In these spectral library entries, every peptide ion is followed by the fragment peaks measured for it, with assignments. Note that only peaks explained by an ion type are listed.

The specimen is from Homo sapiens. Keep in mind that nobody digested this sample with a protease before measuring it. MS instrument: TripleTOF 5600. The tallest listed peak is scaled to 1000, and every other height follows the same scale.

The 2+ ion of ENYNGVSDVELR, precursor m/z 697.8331
136.076  287 <Y immonium>
226.076  228 <b2-18>
288.207  334 <y2>
417.254  177 <y3>
516.315  477 <y4>
560.207  335 <b5-18>
631.325  203 <y5>
718.373  1000 <y6>
817.455  270 <y7>
874.466  398 <y8>
971.476  230 <y9-17>
988.501  232 <y9>
1151.573  254 <y10>
Estimated confidence: very high, 99%

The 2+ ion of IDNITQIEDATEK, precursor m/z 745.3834
201.125  127 <a2>
229.114  294 <b2>
258.144  110 <y2-18>
343.164  629 <b3>
428.256  138 <a4>
448.240  179 <y4>
456.258  160 <b4>
563.275  203 <y5>
692.324  315 <y6>
805.397  266 <y7>
933.458  276 <y8>
1016.508  111 <y9-18>
1034.490  1000 <y9>
1147.595  162 <y10>
1261.637  138 <y11>
1376.657  170 <y12>
Estimated confidence: very high, 99%

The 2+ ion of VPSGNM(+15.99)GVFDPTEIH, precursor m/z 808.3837
110.071  329 <H immonium>
156.076  881 <y1>
499.259  326 <y4>
596.299  881 <y5>
711.331  373 <y6>
758.842  463 <y14^2>
776.377  427 <prec-64^2>
858.397  710 <y7>
1020.457  1000 <b10>
1097.527  335 <y10-64>
Estimated confidence: very high, 99%

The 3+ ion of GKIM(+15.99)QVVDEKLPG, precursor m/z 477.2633
173.091  211 <y2>
371.229  136 <internal EKL>
389.219  152 <internal KIM(+15.99)>
446.246  144 <b4>
486.257  549 <internal DEKL>
543.310  120 <y5>
574.309  242 <b5>
629.345  276 <b11^2>
658.339  1000 <y6>
673.377  717 <b6>
744.447  256 <a7>
757.413  428 <y7>
772.435  129 <b7>
1429.766  465 <prec>
Estimated confidence: very high, 99%